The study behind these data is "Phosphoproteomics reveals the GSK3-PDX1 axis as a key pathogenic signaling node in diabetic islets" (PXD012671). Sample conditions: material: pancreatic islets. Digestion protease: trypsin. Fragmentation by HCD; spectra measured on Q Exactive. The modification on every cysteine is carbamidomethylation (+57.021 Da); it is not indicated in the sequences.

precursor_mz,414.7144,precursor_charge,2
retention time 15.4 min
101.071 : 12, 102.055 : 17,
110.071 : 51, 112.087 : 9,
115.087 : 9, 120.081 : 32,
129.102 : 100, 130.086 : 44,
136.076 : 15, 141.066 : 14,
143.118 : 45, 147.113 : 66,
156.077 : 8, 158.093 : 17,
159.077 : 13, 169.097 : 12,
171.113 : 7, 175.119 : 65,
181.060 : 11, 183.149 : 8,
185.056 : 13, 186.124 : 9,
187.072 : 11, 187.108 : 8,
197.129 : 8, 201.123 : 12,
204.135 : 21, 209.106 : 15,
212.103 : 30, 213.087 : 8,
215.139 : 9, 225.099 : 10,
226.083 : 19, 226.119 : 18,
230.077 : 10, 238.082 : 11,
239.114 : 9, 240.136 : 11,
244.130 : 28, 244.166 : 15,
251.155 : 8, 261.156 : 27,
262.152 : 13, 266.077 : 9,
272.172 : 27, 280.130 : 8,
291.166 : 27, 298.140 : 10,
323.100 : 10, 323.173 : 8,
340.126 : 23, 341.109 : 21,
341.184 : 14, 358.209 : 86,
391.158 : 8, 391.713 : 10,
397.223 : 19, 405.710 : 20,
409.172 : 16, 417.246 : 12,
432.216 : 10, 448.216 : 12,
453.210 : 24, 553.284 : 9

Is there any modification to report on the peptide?
None to report.

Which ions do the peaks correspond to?
101.071 a1, 129.102 y1-18, 130.086 y1-17, 147.113 y1, 225.099 b2-18, 226.083 b2-17, 244.130 y2-17, 261.156 y2, 340.126 b3-18, 341.109 b3-17, 341.184 y3-17, 358.209 y3, 405.710 precursor-18^2+, 453.210 b4-18

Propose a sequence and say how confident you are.
1. QNDIPNK, 85%

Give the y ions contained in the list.
y1, y2 and y3.

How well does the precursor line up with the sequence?
Taking 414.7141 as the calculated m/z, the error equals +0.6 ppm.